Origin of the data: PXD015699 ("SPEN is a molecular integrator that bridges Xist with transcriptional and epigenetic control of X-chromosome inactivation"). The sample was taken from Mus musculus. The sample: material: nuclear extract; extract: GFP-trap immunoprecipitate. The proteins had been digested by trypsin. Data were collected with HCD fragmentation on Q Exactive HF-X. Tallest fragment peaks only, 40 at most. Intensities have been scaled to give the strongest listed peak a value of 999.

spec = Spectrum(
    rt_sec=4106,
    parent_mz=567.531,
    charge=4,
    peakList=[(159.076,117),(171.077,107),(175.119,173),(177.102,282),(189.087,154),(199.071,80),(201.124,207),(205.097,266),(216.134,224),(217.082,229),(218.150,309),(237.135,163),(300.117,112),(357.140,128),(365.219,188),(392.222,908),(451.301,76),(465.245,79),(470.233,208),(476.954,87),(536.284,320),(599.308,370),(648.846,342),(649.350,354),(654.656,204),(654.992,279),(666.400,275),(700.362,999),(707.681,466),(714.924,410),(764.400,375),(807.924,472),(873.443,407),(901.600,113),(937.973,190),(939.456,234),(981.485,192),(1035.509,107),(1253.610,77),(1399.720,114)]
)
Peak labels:
- 218.150: y2 +AK
- 365.219: y3 +F
- 1399.720: y12
- 700.362: y12^2
- 764.400: y13^2 +K
- 807.924: y14^2 +S
- 873.443: y15^2 +M
- 937.973: y16^2 +E
- 981.485: y17^2 +S
- 654.656: y17^3
- 205.097: b2 +FG
- 201.124: y2-17
- 177.102: a2
- 159.076: int. GT
- 171.077: int. TS-18
- 189.087: int. TS
- 199.071: int. SE-18
- 216.134: int. SK
- 217.082: int. SE
- 654.992: y17^3 iso1
Rank 1: FGTSEMSKPFRIGFEGMFAK, confident
Modified residues: none; Elemental formula: C104H155N25O28S2; Explained intensity: 52%; Cleavages seen: 9 of 19; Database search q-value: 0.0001; Taxon: Mus musculus; Residues the ladder does not order: F1-G2, P9-M17, A19-K20